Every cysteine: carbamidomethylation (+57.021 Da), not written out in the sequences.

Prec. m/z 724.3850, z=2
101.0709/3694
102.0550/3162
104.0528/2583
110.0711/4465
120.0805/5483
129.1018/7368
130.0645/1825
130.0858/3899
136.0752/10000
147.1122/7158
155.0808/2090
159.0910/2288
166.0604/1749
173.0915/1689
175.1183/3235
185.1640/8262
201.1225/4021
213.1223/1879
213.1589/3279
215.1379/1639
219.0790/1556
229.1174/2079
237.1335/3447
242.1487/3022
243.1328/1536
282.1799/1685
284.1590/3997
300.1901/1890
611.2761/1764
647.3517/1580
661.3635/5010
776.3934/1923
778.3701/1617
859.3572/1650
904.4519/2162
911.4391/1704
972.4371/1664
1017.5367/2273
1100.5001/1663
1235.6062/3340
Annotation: Imm-Q 101.0709, Imm-E 102.0550, Imm-M 104.0528, y(1)-H2O 129.1018, y(1)-NH3 130.0858, y(1) 147.1122, a(2) 185.1640, b(2) 213.1589, GAL internal 242.1487, b(3)-H2O 282.1799, b(3) 300.1901, y(6) 647.3517, y(7) 776.3934, y(8) 904.4519, y(9) 1017.5367, y(11) 1235.6062
Likeliest peptide: VISMLQECGALVK - 99%
Calculated mass: 1446.7575 Da
Error: -1.4 ppm
Matched intensity: 46%
Cleavages seen: 7 of 12
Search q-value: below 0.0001
Source protein: Isoleucine--tRNA ligase, mitochondrial (IARS2, A0A671VXN5)
Protein's organism: Sparus aurata
Precursor neutral mass: 1446.755 Da

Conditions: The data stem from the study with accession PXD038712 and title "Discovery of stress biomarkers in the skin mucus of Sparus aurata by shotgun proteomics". Sample species: Sparus aurata. Sample conditions: material: skin mucus; treatment: hypoxia. The peptides come from proteins digested with trypsin. Source instrument: Q Exactive.